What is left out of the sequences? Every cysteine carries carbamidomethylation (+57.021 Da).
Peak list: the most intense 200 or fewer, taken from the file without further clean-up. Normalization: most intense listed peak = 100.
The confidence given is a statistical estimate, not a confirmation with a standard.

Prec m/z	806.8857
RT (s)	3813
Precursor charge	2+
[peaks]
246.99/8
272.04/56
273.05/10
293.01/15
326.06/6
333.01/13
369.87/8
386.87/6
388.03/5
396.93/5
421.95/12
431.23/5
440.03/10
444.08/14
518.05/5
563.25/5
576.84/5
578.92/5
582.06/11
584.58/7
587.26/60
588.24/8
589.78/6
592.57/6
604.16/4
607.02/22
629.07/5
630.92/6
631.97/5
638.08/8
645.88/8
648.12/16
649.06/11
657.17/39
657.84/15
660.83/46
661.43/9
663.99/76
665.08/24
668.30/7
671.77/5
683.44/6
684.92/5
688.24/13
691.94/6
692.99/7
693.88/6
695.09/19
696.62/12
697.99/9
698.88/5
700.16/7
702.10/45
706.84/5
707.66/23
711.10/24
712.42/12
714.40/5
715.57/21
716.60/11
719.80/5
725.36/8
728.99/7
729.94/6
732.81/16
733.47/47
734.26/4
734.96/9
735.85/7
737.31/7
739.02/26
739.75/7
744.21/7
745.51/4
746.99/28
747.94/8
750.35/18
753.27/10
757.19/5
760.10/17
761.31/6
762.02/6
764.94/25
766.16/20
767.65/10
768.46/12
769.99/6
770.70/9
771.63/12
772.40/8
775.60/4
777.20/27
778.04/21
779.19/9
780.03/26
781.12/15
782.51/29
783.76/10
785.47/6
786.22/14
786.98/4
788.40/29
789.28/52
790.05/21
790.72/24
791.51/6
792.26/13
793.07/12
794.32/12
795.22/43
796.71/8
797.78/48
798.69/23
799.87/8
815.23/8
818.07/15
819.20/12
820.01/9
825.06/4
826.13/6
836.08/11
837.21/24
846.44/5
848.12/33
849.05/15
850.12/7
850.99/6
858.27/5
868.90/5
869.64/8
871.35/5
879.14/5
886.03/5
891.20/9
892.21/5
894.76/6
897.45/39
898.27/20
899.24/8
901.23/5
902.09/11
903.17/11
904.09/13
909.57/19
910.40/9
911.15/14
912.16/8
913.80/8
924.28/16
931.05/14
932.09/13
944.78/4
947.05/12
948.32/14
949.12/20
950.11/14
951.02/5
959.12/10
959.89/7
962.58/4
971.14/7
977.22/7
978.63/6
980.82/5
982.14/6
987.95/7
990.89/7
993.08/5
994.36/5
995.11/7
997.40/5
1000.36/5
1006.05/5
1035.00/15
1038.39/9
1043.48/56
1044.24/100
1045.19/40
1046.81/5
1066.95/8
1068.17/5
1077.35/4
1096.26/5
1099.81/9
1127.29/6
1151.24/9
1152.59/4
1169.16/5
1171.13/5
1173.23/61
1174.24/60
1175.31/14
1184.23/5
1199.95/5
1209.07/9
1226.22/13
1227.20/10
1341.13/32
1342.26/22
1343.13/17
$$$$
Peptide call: EYFPEVALGYGDPR
Est. probability: 99%
Modified residues: none | Monoisotopic mass: 1611.7569 Da | Precursor mass error: -0.0 ppm | Intensity explained: 28% | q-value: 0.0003 | Observed mass: 1611.757 Da | Order not fixed by the main ion series: E1-Y2, P4-E5, P13-R14
Fragment matches:
y2	272.04
b2	293.01
y3	386.87
b3-H2O	421.95
b3	440.03
y4	444.08
y11++	587.26
y5	607.02
a5	638.08
b5-H2O	648.12
y12++	660.83
y6	663.99
y6 13C	665.08
b6-H2O	746.99
b6-H2O 13C	747.94
b6	764.94
y7	777.20
p-H2O++	797.78
b7-H2O	818.07
b7	836.08
y8	848.12
y8 13C	849.05
y9	947.05
b8	949.12
b8 13C	950.11
b10-H2O	1151.24
b10	1169.16
y11	1173.23
b11	1226.22
b11 13C	1227.20
b12	1341.13
b12 13C	1342.26

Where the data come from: Untargeted LC-MS runs of samples labelled Opuntia (prickly pear cactus), in two groups coded E and EndoR that were acquired on different occasions. Peptides were produced with trypsin as the protease. For these spectra the fragmentation method was CID. Expect fragment mass errors of up to 0.5 m/z.